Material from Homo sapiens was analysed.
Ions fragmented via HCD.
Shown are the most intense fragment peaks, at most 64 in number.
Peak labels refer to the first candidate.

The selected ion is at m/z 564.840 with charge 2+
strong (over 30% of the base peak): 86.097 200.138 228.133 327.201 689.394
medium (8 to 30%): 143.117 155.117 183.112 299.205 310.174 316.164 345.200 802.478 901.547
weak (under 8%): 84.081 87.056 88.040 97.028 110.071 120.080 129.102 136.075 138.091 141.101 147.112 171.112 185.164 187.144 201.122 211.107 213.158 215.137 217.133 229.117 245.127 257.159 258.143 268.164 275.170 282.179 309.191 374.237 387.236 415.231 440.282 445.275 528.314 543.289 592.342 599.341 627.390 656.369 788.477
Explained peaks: 84.081 imm(K-NH3), 86.097 imm(L/I), 87.056 a1, 120.080 imm(F), 129.102 y1-H2O, 143.117 int(AV-CO), 147.112 y1, 171.112 int(AV), 185.164 int(LV-CO), 200.138 a2, 211.107 b2-NH3, 213.158 int(LV), 217.133 int(PF-CO), 228.133 b2, 245.127 int(PF), 257.159 y2-H2O, 258.143 y2-NH3, 275.170 y2, 299.205 a3, 309.191 b3-H2O, 310.174 b3-NH3, 316.164 int(PFA), 327.201 b3, 345.200 y6++, 374.237 y3, 415.231 int(PFAV), 440.282 b4, 445.275 y4, 543.289 int(PFAVQ), 592.342 y5, 689.394 y6, 802.478 y7, 901.547 y8
Peptide call: NLVIPFAVQK
Confidence: firm
Other possibilities: none in contention
Modified residues: none
Elemental formula: C54H89N13O13
Taxon: Homo sapiens
Residues whose order the peaks leave open: N1-L2